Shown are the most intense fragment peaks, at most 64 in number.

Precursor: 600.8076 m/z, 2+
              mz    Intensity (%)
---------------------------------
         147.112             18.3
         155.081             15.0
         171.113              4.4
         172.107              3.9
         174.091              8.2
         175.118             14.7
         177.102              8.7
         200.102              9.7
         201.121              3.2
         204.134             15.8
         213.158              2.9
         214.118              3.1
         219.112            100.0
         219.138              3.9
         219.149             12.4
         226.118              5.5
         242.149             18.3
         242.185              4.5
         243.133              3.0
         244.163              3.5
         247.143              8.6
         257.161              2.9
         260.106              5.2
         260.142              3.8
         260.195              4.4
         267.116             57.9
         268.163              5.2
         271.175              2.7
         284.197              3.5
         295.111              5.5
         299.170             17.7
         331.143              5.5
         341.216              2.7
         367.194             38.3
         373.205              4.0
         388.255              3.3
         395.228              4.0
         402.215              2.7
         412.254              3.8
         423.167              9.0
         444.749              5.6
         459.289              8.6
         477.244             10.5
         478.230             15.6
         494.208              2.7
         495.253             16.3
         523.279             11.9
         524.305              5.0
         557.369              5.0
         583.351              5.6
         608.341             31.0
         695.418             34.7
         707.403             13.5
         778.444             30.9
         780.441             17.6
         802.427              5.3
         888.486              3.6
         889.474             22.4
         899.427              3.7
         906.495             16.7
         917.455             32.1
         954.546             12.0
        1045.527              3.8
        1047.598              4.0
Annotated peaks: 267.116 = a2; 367.194 = y3; 608.341 = y5; 778.444 = y7; 889.474 = y8-NH3; 147.112 = y1; 299.170 = internal QAV; 906.495 = y8; 495.253 = y4; 204.134 = y2; 478.230 = y4-NH3; 707.403 = y6; 477.244 = y4-H2O; 423.167 = b3; 295.111 = b2; 331.143 = internal MQA; 412.254 = internal QAVI; 284.197 = internal AVI; 494.208 = b4; 341.216 = internal VIQ
Match: YMQAVIQYGK, very strong, 99%
Formula: C55H85N13O15S; Error: -0.2 ppm; Bond coverage: 8 of 9; Measured neutral mass: 1199.601 Da

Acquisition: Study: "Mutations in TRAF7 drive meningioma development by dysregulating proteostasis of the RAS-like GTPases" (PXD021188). Sample origin: Homo sapiens. Conditions of this sample: material: primary meningeal cells; extract: tryptic digest, total proteome. Digestion: trypsin. Acquisition instrument: Q Exactive HF.